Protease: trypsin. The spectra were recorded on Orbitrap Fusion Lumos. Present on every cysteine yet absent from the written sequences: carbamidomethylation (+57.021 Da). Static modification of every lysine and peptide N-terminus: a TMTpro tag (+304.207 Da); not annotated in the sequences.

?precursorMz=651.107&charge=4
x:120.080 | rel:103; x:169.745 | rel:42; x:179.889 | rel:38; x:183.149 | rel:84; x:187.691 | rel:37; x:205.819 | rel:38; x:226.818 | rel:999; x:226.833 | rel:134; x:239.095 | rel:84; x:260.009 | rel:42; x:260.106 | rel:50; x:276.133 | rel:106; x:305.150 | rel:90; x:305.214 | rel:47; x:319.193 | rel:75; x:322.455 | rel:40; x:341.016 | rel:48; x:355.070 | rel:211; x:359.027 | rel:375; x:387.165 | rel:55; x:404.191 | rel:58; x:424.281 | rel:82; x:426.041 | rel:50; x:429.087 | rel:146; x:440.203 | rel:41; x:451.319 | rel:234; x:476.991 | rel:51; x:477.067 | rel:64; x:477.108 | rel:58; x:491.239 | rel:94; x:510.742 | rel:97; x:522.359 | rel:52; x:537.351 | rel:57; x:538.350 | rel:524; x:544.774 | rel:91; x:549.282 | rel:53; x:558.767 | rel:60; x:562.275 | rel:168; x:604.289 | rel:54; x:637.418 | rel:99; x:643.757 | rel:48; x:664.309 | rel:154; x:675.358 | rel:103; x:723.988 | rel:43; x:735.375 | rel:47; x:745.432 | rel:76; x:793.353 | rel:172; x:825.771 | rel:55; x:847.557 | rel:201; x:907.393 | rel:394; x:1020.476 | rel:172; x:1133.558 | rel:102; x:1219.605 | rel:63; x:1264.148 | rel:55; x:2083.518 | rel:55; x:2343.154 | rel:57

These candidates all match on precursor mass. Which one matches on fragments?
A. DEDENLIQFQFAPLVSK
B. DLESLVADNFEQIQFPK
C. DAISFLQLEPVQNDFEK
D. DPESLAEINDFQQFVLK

A. Matching b and y ions: 11 for A, 1 for B, 1 for C and 1 for D.

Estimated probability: 99%
Identified fragments: 120.080 F immonium; 305.214 whole tag; 404.191 QFQ internal; 424.281 y5^2+; 451.319 y1; 538.350 y2; 549.282 b2; 637.418 y3; 664.309 b3; 793.353 b4; 847.557 y5; 907.393 b5; 1020.476 b6; 1133.558 b7